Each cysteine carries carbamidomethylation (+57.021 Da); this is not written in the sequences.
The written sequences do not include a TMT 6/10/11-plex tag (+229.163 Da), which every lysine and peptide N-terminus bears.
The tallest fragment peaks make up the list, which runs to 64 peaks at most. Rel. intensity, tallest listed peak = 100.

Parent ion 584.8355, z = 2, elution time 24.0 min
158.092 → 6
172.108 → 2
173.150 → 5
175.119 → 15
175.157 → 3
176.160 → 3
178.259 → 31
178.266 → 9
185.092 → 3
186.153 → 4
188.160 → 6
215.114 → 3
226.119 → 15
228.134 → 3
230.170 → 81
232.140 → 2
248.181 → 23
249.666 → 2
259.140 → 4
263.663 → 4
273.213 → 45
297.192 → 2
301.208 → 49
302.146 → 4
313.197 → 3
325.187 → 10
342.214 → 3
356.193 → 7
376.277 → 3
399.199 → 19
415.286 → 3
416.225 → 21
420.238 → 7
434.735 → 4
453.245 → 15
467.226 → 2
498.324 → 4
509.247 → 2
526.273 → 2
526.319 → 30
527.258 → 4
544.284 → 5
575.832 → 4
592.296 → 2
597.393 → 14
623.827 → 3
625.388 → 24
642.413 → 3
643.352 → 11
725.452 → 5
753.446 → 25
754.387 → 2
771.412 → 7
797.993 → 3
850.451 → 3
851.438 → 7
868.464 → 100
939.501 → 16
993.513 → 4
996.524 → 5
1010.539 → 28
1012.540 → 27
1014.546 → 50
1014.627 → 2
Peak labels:
m/z 158.09: y1-NH3
m/z 175.12: y1
m/z 185.09: int(PS)
m/z 215.11: y2-NH3
m/z 226.12: int(PQ)
m/z 228.13: int(QV)
m/z 230.17: tag ion
m/z 232.14: y2
m/z 273.21: a1
m/z 301.21: b1
m/z 302.15: y3-NH3
m/z 325.19: int(PQV)
m/z 356.19: int(QVQ)
m/z 399.20: y4-NH3
m/z 416.23: y4
m/z 434.74: y8^2+
m/z 453.25: int(PQVQ)
m/z 498.32: a3
m/z 526.27: y5-H2O
m/z 526.32: b3
m/z 527.26: y5-NH3
m/z 544.28: y5
m/z 575.83: parent-H2O^2+
m/z 597.39: a4
m/z 625.39: b4
m/z 643.35: y6
m/z 725.45: a5
m/z 753.45: b5
m/z 754.39: y7-NH3
m/z 771.41: y7
m/z 850.45: y8-H2O
m/z 851.44: y8-NH3
m/z 868.46: y8
Proposed peptide: APQVQPSGR - 0.99
Elemental formula: C47[13C]4H86N15[15N]O15
Monoisotopic mass: 1167.6563 Da
Observed mass: 1167.656 Da
Residues whose order the peaks leave open: P6-S7

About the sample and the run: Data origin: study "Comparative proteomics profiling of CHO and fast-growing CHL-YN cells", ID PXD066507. Sample source (organism): Cricetulus griseus. Recorded for this sample: tmt channels: CHO-K1-IgG cells, CHL-YN-IgG cells, lung tissue (triplicates); fraction: 12. The enzyme used for digestion was trypsin. The measurements used Orbitrap Fusion Lumos as the mass spectrometer and HCD for fragmentation.